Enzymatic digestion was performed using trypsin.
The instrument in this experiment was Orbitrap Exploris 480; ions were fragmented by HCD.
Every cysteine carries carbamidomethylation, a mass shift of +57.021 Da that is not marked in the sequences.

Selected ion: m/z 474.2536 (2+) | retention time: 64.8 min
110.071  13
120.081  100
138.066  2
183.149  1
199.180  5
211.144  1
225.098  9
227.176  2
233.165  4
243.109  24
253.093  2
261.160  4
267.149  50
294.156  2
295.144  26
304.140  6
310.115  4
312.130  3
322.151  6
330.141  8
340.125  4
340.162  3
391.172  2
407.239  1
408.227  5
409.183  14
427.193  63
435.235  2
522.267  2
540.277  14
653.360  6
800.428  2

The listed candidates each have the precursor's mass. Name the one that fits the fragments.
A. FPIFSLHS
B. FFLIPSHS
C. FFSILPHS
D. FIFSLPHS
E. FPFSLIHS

Answer: B
Count of matched b and y ions: 2 for A, 8 for B, 5 for C, 6 for D and 2 for E.

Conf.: 0.99
Fragment ions:
| m/z | ion |
|---|---|
| 243.109 | y2 |
| 330.141 | y3 |
| 427.193 | y4 |
| 540.277 | y5 |
| 653.360 | y6 |
| 800.428 | y7 |
| 295.144 | b2 |
| 408.227 | b3 |
| 225.098 | y2-H2O |
| 312.130 | y3-H2O |
| 409.183 | y4-H2O |
| 522.267 | y5-H2O |
| 267.149 | a2 |
| 183.149 | int IP-CO |
| 199.180 | int LI-CO |
| 211.144 | int IP |
| 227.176 | int LI |
| 233.165 | int FL-CO |
| 261.160 | int FL |
| 304.140 | int PSH-H2O |
| 322.151 | int PSH |
| 435.235 | int IPSH |
| 110.071 | H immonium |
| 120.081 | F immonium |